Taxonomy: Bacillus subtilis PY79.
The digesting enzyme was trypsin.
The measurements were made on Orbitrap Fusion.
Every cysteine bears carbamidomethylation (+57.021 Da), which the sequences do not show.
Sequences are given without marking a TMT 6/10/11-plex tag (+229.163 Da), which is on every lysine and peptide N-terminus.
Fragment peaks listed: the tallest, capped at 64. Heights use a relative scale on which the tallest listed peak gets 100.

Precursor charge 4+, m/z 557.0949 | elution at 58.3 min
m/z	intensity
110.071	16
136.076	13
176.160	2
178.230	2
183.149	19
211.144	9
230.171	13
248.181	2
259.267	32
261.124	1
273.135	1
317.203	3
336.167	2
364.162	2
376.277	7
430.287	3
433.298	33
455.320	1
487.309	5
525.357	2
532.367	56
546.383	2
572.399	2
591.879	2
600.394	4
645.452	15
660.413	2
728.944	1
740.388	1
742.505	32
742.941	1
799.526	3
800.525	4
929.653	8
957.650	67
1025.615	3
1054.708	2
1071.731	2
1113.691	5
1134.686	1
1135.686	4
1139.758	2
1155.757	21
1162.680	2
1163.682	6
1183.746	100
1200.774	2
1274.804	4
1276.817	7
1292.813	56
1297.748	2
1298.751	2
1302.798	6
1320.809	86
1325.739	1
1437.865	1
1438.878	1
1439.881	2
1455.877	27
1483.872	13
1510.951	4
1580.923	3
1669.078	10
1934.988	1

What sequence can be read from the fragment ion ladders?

With m/z 557.0949 and charge 4+, the precursor has a neutral mass of 2224.350 Da.

y series read C-terminus first; origin at water plus a proton (19.018):
y1 376.277: +357.259 = K(+229.16)
y2 433.298: +57.021 = G
y3 532.367: +99.069 = V
y4 645.452: +113.085 = L/I
y5 742.505: +97.053 = P
From the final y ion to the full peptide (MH+): 1482.85 = an open gap

Reading the b ions from the N-terminus, with a proton (1.007) as the start:
b1 317.203: +316.196 = S with the terminal +229.16
b2 430.287: +113.084 = L/I
b3 487.309: +57.022 = G
b4 600.394: +113.085 = L/I
b5 957.650: +357.256 = K(+229.16)
b6 1054.708: +97.058 = P
b7 1183.746: +129.038 = E
b8 1320.809: +137.063 = H
b9 1483.872: +163.063 = Y
b10 1580.923: +97.051 = P

Matched to SIGIKPEHYPIVGK, 2224.355 Da calc. Note that the steps do not separate L from I.

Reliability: 99%
Explained peaks: 376.277: y1; 433.298: y2; 532.367: y3; 645.452: y4; 742.505: y5; 317.203: b1; 430.287: b2; 487.309: b3; 600.394: b4; 957.650: b5; 1054.708: b6; 1183.746: b7; 1320.809: b8; 1483.872: b9; 1580.923: b10; 1302.798: b8-H2O; 572.399: a4; 929.653: a5; 1155.757: a7; 1292.813: a8; 1455.877: a9; 183.149: internal PI-CO; 211.144: internal PI; 261.124: internal YP; 364.162: internal PEH; 455.320: internal KP; 110.071: immonium H; 136.076: immonium Y; 230.171: tag ion